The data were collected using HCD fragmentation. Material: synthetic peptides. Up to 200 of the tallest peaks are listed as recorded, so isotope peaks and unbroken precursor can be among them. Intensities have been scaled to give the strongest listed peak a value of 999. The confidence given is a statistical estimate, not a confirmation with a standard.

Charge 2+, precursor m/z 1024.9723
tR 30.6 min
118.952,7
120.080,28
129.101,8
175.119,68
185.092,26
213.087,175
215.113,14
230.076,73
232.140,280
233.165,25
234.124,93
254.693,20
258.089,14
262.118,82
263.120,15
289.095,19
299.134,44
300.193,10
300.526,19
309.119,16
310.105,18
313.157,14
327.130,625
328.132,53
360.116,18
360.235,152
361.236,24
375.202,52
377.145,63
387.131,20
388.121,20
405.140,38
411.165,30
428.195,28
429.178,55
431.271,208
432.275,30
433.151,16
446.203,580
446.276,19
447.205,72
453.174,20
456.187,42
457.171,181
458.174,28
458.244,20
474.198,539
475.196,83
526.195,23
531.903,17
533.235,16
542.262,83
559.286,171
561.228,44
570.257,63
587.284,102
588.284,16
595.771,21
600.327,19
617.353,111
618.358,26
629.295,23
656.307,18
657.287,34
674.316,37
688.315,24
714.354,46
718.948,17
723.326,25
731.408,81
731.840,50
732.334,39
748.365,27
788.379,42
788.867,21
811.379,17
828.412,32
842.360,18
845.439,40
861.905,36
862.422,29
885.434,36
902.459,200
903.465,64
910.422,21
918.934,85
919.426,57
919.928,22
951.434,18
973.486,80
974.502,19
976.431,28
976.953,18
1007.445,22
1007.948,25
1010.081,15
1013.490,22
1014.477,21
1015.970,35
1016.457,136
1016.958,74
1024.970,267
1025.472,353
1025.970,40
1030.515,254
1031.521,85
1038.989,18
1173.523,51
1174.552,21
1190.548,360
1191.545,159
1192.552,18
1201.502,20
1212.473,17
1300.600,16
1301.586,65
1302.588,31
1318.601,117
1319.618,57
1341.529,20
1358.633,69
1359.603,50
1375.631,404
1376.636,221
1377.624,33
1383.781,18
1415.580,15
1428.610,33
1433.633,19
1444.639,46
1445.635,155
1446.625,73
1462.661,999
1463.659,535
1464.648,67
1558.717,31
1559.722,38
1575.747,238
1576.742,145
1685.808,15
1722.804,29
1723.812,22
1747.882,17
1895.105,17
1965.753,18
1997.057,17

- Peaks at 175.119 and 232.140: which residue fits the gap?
  The match is glycine (G): gap 57.021, residue mass 57.021.

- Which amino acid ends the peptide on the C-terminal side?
  Arginine, symbol R.

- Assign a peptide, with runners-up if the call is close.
  PDNFISGQC[Carbamidomethyl]GAGNNWAKGR, almost certain

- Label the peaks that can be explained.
  120.080 F immonium; 175.119 y1; 185.092 a2; 213.087 b2; 215.113 y2-NH3; 230.076 int. DN; 232.140 y2; 234.124 int. NF-CO; 262.118 int. NF; 263.120 int. NF 13C; 289.095 int. QC[Carbamidomethyl]; 299.134 a3; 309.119 b3-H2O; 310.105 b3-NH3; 327.130 b3; 328.132 b3 13C; 360.235 y3; 361.236 y3 13C; 375.202 int. NFI; 377.145 int. DNF; 431.271 y4; 432.275 y4 13C; 433.151 int. SGQC[Carbamidomethyl]; 446.203 a4; 447.205 a4 13C; 456.187 b4-H2O; 457.171 b4-NH3; 458.174 b4-NH3 13C; 474.198 b4; 559.286 a5; 570.257 b5-NH3; 587.284 b5; 588.284 b5 13C; 595.771 y11^2+; 600.327 y5-NH3; 617.353 y5; 618.358 y5 13C; 656.307 b6-H2O; 657.287 b6-NH3; 674.316 b6; 688.315 y13^2+; 723.326 y14-NH3^2+; 731.840 y14^2+; 788.379 y15^2+; 828.412 y7-NH3; 842.360 b8-NH3; 845.439 y7; 861.905 y16^2+; 885.434 y8-NH3; 902.459 y8; 903.465 y8 13C; 910.422 y17-NH3^2+; 918.934 y17^2+; 973.486 y9; 976.431 y18^2+; 1013.490 y10-NH3; 1015.970 p-H2O^2+; 1016.457 p-NH3^2+; 1016.958 p-NH3^2+ 13C; 1024.970 p^2+; 1025.472 p^2+ 13C; 1025.970 p^2+ 13C2; 1030.515 y10; 1031.521 y10 13C; 1173.523 y11-NH3; 1190.548 y11; 1191.545 y11 13C; 1192.552 y11 13C2; 1301.586 y12-NH3; 1302.588 y12-NH3 13C; 1318.601 y12; 1375.631 y13; 1376.636 y13 13C; 1415.580 b14-NH3; 1444.639 y14-H2O; 1445.635 y14-NH3; 1462.661 y14; 1463.659 y14 13C; 1558.717 y15-NH3; 1559.722 y15-NH3 13C; 1575.747 y15; 1576.742 y15 13C; 1722.804 y16; 1723.812 y16 13C